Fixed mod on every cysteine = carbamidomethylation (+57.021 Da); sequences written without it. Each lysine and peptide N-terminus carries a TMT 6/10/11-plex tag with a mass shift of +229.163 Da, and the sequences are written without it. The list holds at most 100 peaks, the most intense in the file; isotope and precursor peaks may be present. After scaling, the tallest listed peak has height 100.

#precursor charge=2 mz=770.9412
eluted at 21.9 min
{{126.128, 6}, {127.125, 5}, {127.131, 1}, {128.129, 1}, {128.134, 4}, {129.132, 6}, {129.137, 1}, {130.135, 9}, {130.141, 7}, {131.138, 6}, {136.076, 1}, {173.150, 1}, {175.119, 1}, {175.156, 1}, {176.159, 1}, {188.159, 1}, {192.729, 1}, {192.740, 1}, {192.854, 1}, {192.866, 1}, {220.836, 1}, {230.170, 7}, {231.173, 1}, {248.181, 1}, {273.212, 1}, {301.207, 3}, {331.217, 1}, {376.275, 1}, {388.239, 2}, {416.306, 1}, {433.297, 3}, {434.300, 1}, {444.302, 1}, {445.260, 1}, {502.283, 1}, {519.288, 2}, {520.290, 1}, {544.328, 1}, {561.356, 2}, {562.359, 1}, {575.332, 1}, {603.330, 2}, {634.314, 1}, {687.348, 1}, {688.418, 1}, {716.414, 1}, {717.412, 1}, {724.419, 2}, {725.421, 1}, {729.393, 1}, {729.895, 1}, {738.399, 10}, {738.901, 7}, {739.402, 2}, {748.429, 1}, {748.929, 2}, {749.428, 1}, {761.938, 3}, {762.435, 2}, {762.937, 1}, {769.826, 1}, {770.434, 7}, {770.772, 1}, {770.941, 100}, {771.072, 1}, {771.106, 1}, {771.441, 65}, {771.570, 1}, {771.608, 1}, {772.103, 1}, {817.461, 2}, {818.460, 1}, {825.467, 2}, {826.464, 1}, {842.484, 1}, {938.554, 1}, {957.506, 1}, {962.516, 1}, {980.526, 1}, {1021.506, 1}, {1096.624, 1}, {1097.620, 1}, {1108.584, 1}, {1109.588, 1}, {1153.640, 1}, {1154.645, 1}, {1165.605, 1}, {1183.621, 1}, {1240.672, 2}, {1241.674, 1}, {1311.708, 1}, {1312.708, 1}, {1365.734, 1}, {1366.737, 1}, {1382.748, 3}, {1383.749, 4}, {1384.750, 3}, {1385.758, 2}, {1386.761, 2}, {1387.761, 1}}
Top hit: ASGGTLTYQGK
Probability correct: 99%
Modifications: only the fixed ones; Elemental formula: C62[13C]8H115N15[15N]2O21; Precursor error: +1.0 ppm; Explained intensity: 81%; Precursor neutral mass: 1539.868 Da
Matched peaks: 376.28 -> y1, 433.30 -> y2, 561.36 -> y3, 724.42 -> y4, 825.47 -> y5, 938.55 -> y6, 1096.62 -> y8, 1153.64 -> y9, 1240.67 -> y10, 301.21 -> b1, 388.24 -> b2, 445.26 -> b3, 502.28 -> b4, 603.33 -> b5, 716.41 -> b6, 817.46 -> b7, 980.53 -> b8, 1108.58 -> b9, 1165.61 -> b10, 544.33 -> y3-17, 962.52 -> b8-18, 273.21 -> a1, 575.33 -> a5, 688.42 -> a6, 761.94 -> precursor-18^2, 770.94 -> precursor^2, 136.08 -> Y immonium, 230.17 -> tag ion, 126.13 -> tag reporter, 127.13 -> tag reporter, 127.13 -> tag reporter, 128.13 -> tag reporter, 128.13 -> tag reporter, 129.13 -> tag reporter, 129.14 -> tag reporter, 130.14 -> tag reporter, 130.14 -> tag reporter, 131.14 -> tag reporter, 231.17 -> tag ion iso1, 434.30 -> y2 iso1, 562.36 -> y3 iso1, 717.41 -> b6 iso1, 725.42 -> y4 iso1, 762.44 -> precursor-18^2 iso1, 762.94 -> precursor-18^2 iso2, 771.44 -> precursor^2 iso1, 818.46 -> b7 iso1, 826.46 -> y5 iso1, 1097.62 -> y8 iso1, 1109.59 -> b9 iso1, 1154.65 -> y9 iso1, 1241.67 -> y10 iso1

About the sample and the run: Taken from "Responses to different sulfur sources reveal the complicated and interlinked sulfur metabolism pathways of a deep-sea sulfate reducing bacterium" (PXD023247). Sample: Oceanidesulfovibrio marinus. Experimental condition: run type: fraction series; strain: CS1; material: cells. Proteins were proteolysed with trypsin. Data were collected with HCD fragmentation on Q Exactive Plus.